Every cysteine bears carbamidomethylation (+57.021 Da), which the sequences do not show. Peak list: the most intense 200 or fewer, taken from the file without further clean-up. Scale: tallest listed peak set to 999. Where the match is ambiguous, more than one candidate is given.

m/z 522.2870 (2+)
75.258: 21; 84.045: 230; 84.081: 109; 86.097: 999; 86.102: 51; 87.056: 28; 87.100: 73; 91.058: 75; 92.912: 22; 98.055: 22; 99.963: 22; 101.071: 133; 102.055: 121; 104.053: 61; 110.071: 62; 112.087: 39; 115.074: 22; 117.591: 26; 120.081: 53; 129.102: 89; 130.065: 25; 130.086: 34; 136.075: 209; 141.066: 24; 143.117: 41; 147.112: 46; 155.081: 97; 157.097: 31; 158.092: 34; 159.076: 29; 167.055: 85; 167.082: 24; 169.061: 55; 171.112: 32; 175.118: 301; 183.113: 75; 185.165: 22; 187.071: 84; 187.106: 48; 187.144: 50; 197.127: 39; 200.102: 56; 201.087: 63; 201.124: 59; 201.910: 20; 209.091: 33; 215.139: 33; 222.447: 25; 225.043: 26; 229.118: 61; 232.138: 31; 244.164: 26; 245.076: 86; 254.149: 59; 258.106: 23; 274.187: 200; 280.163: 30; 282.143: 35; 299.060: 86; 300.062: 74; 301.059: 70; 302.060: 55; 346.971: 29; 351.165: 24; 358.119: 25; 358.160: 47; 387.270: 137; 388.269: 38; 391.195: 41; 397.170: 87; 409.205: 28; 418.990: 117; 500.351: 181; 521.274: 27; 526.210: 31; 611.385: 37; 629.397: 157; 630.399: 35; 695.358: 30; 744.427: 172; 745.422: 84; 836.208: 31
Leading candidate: EGLDELIVR, 99%
Modifications: none
Calculated mass: 1042.5659 Da
Precursor error: -6.2 ppm
Matched intensity: 55%
Source protein: CTP synthase (pyrG, A0A0K2GFH0)
Position in protein: 253-261
Measured neutral mass: 1042.559 Da
Order taken from the database: E1-G2
Assigned peaks:
imm(E-H2O): 84.045
imm(L/I): 86.097
imm(L/I) isotope: 87.100
a1: 102.055
imm(R-NH3): 112.087
int GL-CO: 143.117
y1-NH3: 158.092
a2: 159.076
b2-H2O: 169.061
int GL: 171.112
y1: 175.118
b2: 187.071
int LD-CO: 201.124
int LD: 229.118
int DE: 245.076
y2: 274.187
b3-H2O: 282.143
int LDE: 358.160
y3: 387.270
y3 isotope: 388.269
b4-H2O: 397.170
y4: 500.351
b5-H2O: 526.210
y5-H2O: 611.385
y5: 629.397
y5 isotope: 630.399
y6: 744.427

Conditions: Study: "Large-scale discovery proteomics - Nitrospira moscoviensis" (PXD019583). The sample comes from Nitrospira moscoviensis. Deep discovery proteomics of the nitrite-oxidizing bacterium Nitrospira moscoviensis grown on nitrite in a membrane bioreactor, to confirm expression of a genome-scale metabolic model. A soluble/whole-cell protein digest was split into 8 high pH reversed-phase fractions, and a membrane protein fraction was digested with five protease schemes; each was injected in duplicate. Proteins were subjected to digestion with trypsin. Data acquired on Q Exactive.